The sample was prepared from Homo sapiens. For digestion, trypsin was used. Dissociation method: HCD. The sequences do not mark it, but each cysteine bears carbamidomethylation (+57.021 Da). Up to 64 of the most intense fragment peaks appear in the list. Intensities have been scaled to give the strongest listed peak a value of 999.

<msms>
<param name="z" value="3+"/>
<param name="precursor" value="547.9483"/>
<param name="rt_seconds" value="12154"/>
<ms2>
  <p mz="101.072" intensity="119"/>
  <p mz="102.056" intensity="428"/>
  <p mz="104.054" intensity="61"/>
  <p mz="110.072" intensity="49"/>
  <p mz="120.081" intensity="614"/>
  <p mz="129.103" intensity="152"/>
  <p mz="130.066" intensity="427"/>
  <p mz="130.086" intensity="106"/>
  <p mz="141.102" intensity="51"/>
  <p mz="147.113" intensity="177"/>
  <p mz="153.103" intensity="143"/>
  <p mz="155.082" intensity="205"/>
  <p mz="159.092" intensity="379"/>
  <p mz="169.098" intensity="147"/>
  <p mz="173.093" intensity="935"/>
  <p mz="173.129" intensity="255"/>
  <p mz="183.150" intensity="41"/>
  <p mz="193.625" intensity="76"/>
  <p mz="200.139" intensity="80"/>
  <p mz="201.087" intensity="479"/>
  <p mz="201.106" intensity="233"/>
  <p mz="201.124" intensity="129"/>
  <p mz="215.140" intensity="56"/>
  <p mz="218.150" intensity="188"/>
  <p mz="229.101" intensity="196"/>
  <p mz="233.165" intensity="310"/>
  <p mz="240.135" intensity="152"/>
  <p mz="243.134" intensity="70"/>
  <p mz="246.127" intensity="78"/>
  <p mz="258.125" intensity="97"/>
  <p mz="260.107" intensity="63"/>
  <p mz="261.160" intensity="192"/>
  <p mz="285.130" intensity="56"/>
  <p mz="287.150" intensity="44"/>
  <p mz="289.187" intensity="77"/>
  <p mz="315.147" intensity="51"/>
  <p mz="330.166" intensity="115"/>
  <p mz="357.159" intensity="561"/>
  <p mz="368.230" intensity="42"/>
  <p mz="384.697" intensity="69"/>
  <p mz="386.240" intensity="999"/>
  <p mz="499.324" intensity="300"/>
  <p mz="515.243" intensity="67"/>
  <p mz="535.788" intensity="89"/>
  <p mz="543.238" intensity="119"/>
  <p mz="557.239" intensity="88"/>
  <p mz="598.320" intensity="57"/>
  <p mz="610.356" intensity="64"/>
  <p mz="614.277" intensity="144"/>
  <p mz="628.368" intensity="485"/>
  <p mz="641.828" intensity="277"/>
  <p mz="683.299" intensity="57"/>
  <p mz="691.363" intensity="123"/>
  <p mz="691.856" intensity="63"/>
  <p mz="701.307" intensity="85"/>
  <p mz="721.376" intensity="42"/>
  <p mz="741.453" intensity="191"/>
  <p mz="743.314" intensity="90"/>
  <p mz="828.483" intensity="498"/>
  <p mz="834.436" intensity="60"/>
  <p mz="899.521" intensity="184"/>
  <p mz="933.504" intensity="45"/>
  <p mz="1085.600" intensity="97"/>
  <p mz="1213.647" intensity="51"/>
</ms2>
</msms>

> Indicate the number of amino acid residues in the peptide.
15 residues long.

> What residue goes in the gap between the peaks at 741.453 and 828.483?
A residue mass of 87.032, that of serine (S), matches the observed gap of 87.030.

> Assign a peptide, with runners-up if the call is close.
AEPMQWASLELPAAK, 99%

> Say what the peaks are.
m/z 101.07: Q immonium
m/z 102.06: E immonium
m/z 104.05: M immonium
m/z 129.10: y1-H2O
m/z 130.09: y1-NH3
m/z 141.10: int. PA-CO
m/z 147.11: y1
m/z 159.09: W immonium
m/z 169.10: int. PA
m/z 173.09: a2
m/z 193.63: y4 2+
m/z 200.14: y2-H2O
m/z 201.09: b2
m/z 201.11: int. PM-CO
m/z 201.12: y2-NH3
m/z 215.14: int. LE-CO
m/z 218.15: y2
m/z 229.10: int. PM
m/z 240.14: int. PAA
m/z 243.13: int. LE
m/z 258.13: int. WA
m/z 260.11: int. MQ
m/z 287.15: int. QW-CO
m/z 289.19: y3
m/z 315.15: int. QW
m/z 330.17: int. SLE
m/z 357.16: int. PMQ
m/z 368.23: y4-H2O
m/z 386.24: y4
m/z 499.32: y5
m/z 543.24: int. PMQW
m/z 557.24: b5
m/z 610.36: y6-H2O
m/z 614.28: int. PMQWA
m/z 628.37: y6
m/z 701.31: int. PMQWAS
m/z 721.38: y13 2+
m/z 741.45: y7
m/z 743.31: b6
m/z 828.48: y8
m/z 899.52: y9
m/z 1085.60: y10
m/z 1213.65: y11